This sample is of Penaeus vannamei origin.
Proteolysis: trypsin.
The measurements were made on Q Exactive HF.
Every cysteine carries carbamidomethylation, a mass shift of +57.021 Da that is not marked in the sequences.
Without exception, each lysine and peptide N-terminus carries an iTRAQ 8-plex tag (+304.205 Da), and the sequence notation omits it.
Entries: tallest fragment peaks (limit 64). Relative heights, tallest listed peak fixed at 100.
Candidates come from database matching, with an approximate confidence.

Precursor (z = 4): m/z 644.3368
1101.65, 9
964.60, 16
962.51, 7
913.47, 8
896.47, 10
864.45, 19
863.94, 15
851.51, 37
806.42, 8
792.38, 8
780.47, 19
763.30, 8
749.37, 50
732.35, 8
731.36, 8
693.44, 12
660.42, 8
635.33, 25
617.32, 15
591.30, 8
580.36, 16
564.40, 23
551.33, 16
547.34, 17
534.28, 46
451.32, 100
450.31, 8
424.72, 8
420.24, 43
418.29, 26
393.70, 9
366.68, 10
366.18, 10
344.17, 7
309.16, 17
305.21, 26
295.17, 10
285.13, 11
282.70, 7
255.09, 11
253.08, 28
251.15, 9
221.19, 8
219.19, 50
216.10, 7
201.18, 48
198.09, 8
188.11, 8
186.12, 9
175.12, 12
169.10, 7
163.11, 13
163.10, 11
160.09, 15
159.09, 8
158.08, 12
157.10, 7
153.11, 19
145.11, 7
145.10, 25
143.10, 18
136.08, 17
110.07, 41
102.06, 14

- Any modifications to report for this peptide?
  None.

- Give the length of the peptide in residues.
  The peptide has 17 residues.

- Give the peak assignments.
  y1 +K = 451.32 | y2 +L = 564.40 | y2^2+ = 282.70 | y3 +E = 693.44 | y4 +S = 780.47 | y5 +A = 851.51 | y6 +L = 964.60 | y7 +H = 1101.65 | y7^2+ = 551.33 | y12^2+ = 863.94 | y13^2+ +V = 913.47 | b1 +D = 420.24 | b2 +N = 534.28 | b3 +T = 635.33 | b4 +N = 749.37 | b3-H2O = 617.32 | b4-H2O = 731.36 | b4-NH3 = 732.35 | internal-NT-H2O = 198.09 | internal-NT = 216.10 | internal-HL = 251.15 | internal-FH = 285.13 | E immonium = 102.06 | H immonium = 110.07 | tag ion = 305.21 | y12^2+ M+1 = 864.45

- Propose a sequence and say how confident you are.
  DNTNVDDTFFHLASELK
Assignment confidence: 99%

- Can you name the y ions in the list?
  y1, y2, y3, y4, y5, y6, y7, y12 and y13.